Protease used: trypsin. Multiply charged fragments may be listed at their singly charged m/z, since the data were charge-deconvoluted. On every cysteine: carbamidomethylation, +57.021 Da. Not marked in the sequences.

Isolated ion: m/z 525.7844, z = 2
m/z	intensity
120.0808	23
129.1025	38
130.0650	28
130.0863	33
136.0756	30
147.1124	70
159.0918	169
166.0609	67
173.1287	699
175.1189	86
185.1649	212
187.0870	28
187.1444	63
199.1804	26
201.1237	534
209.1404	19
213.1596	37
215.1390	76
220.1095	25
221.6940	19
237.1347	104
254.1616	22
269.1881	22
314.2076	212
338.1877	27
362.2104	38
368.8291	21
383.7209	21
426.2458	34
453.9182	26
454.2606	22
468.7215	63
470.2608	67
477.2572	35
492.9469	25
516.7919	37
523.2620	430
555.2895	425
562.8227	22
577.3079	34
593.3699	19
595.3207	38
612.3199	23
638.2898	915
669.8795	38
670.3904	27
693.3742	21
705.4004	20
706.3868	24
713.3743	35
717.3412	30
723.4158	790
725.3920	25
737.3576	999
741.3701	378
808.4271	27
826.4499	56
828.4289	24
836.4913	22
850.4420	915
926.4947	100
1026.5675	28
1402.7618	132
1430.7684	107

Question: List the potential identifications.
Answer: SLLVDANYR - 98%

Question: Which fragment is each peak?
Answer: 136.0756 [immonium Y]; 173.1287 [a2+]; 175.1189 [y1+]; 185.1649 [int LV-CO]; 201.1237 [b2+]; 213.1596 [int LV]; 314.2076 [b3+]; 523.2620 [y4+]; 638.2898 [y5+]; 737.3576 [y6+]; 850.4420 [y7+]

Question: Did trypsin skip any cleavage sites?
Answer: The peptide contains none.

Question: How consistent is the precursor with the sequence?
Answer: m/z (calc) = 525.7826; error = +3.5 ppm.